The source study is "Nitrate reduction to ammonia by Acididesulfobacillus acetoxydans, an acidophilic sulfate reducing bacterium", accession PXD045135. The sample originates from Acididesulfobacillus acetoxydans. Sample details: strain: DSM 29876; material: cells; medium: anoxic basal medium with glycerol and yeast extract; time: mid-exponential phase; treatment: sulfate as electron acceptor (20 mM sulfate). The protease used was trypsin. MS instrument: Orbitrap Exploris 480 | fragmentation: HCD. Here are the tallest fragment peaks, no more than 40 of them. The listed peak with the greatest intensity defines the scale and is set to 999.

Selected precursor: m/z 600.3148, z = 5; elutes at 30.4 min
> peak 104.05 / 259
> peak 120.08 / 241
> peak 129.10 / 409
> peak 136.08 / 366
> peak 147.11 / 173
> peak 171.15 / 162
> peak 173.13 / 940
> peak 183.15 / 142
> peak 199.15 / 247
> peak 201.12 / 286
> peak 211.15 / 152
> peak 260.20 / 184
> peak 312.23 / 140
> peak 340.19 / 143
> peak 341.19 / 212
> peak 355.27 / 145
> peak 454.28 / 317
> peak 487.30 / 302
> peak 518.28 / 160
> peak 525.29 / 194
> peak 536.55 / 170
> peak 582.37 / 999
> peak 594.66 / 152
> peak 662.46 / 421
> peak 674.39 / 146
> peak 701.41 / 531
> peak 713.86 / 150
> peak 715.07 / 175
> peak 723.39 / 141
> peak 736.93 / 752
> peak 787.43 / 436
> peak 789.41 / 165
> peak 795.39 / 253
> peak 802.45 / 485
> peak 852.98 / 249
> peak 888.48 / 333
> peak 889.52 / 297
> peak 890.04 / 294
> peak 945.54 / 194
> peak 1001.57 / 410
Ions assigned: 147.11 [y1 +K], 802.45 [y7], 701.41 [y13++], 736.93 [y14++ +A], 852.98 [y16++ +TM], 201.12 [b2 +SL], 129.10 [y1-H2O], 173.13 [a2], 104.05 [immonium M]
Candidates, best first:
  SLGSANPHNMVNATMAGLTSLKRAEEVAK [0.90]
Mods: none
Monoisotopic mass: 2996.5172 Da
Mass error: +6.8 ppm
Intensity explained: 34%
Cleavages seen: 6 of 28
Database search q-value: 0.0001
From protein: Small ribosomal subunit protein uS5 (rpsE, A0A8S0W1Z3)
Position in protein: 127-155
Organism: Acididesulfobacillus acetoxydans
Measured neutral mass: 2996.538 Da
Stretches of unproven order: S1-L2, G3-A13, T14-M15, G17-K22, R23-A28